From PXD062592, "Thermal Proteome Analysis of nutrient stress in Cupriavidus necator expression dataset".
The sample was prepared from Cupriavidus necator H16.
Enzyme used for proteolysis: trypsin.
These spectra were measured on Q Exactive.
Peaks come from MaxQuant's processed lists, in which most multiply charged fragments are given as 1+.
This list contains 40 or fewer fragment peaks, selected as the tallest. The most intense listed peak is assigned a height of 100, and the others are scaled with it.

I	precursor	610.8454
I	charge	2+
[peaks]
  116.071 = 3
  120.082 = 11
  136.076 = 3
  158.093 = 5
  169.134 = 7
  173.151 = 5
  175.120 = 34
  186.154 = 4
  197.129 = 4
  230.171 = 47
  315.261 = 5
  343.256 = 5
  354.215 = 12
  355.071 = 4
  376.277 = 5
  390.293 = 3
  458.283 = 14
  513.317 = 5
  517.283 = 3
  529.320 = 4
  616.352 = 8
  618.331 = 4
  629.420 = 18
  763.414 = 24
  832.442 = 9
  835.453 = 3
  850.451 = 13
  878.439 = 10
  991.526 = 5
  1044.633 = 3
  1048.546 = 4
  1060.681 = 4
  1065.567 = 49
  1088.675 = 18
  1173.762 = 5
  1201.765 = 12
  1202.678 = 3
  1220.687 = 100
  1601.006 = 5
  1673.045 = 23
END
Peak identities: {"immonium F": 120.082, "y1-NH3": 158.093, "y1": 175.120, "cleaved tag": 230.171, "a1": 315.261, "b1": 343.256, "y3-NH3": 354.215, "b2": 458.283, "b3": 529.320, "b4": 616.352, "b5": 763.414, "b6-H2O": 832.442, "b6": 850.451, "y8": 878.439, "parent": 1220.687}
Ranking: {"(+229.16)-LDASFSPVR": "very high"}
Elemental formula: C52[13C]4H90N13[15N]O16
Theoretical neutral mass: 1219.6764 Da
Cleavages seen: 7 of 8
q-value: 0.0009
Source protein: DNA-directed RNA polymerase subunit alpha (rpoA, Q0K645)
Neutral mass: 1219.676 Da
Specificity: one end was not made by the enzyme